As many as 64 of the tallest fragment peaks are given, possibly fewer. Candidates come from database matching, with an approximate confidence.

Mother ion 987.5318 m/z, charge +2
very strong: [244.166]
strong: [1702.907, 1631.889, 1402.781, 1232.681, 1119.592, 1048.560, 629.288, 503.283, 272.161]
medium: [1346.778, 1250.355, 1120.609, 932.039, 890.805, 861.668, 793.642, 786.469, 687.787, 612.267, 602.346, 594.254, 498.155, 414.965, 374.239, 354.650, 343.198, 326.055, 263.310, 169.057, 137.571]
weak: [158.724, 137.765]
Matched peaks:
- y3+, 374.24
- y4+, 503.28
- y5+, 602.35
- y7+, 786.47
- y9+, 1048.56
- y10+, 1119.59
- y11+, 1232.68
- y13+, 1402.78
- y15+, 1631.89
- y16+, 1702.91
- b2+, 272.16
- b3+, 343.20
- b6+, 629.29
- b6-NH3+, 612.27
- a2+, 244.17
Candidates, best first:
- [Carbamidomethyl]-TIADNGLLAFDALVENLK: long shot, 35%
Neutral mass: 1973.049 Da

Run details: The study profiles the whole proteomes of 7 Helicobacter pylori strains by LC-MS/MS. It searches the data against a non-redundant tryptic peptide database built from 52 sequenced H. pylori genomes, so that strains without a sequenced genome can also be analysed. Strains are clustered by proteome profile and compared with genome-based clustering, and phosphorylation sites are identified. Experimental condition: organism: Helicobacter pylori. The digesting enzyme was trypsin.